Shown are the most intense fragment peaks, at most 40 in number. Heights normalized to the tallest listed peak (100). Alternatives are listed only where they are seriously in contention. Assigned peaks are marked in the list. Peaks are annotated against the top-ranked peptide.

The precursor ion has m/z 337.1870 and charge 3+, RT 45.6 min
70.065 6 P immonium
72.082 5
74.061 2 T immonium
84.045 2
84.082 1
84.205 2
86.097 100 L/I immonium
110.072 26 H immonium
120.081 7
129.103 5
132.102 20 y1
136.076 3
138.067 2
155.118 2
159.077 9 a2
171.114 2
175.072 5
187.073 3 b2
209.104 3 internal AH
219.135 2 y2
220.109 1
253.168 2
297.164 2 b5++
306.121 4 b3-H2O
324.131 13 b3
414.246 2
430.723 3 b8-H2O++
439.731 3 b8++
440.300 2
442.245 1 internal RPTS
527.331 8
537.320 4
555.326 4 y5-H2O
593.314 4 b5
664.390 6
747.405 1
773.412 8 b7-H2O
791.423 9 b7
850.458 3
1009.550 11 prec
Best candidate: DAHLRPTSL (prob. 0.99)
PTMs: none
Elemental formula: C43H72N14O14
Calculated mass: 1008.5352 Da
Share of listed intensity explained: 78%
Bond coverage: 5 of 8
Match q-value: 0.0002
Residues whose order the peaks leave open: D1-A2, L4-R5, P6-T7

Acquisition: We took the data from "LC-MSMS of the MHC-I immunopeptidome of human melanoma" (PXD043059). Sample: Homo sapiens. Conditions of this sample: extract: MHC class I immunoprecipitated peptides. The spectra come from peptides that were not subjected to protease digestion. Spectrometer: orbitrap.